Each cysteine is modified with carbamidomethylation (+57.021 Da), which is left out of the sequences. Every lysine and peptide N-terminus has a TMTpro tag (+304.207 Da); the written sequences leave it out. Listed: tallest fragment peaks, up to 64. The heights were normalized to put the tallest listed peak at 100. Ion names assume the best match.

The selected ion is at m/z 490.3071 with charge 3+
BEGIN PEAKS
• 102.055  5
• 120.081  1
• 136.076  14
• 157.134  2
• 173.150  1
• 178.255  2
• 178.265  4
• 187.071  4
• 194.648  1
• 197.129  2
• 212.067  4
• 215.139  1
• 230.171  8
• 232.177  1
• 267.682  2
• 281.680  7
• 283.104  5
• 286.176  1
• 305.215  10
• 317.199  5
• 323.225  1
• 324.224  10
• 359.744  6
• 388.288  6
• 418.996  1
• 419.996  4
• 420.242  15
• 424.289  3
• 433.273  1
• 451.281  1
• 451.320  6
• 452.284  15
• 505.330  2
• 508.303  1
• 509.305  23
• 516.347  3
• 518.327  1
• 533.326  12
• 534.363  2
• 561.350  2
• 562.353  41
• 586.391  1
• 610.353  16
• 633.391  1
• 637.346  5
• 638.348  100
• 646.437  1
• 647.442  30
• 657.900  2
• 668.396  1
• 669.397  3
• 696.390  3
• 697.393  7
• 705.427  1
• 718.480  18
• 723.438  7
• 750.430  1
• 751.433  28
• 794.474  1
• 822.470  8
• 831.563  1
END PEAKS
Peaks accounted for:
- 451.320: y1 +K
- 534.363: y2 +T(-18.01)
- 267.682: y2^2
- 647.442: y3 +L
- 324.224: y3^2
- 718.480: y4 +A
- 359.744: y4^2
- 831.563: y5 +L
- 452.284: b1 +F
- 509.305: b2 +G
- 638.348: b3 +E
- 751.433: b4 +L
- 822.470: b5 +A
- 516.347: y2-H2O
- 424.289: a1
- 610.353: a3
- 723.438: a4
- 794.474: a5
- 187.071: internal GE
- 197.129: internal LT(-18.01)
- 102.055: Imm-E
- 120.081: Imm-F
- 305.215: intact tag
ID: FGELALT(-18.01)K (prob. 0.90)
Elemental formula: C57[13C]14H115N11[15N]4O17
Explained intensity: 64%
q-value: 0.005
Taxon: Mus musculus
Stretches of unproven order: none

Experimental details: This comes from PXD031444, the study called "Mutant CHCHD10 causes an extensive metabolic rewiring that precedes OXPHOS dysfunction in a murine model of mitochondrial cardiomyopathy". Taxonomy: Mus musculus. Conditions of this sample: material: heart. The peptides come from proteins digested with trypsin. Fragment spectra were generated by HCD and measured on Orbitrap Fusion Lumos.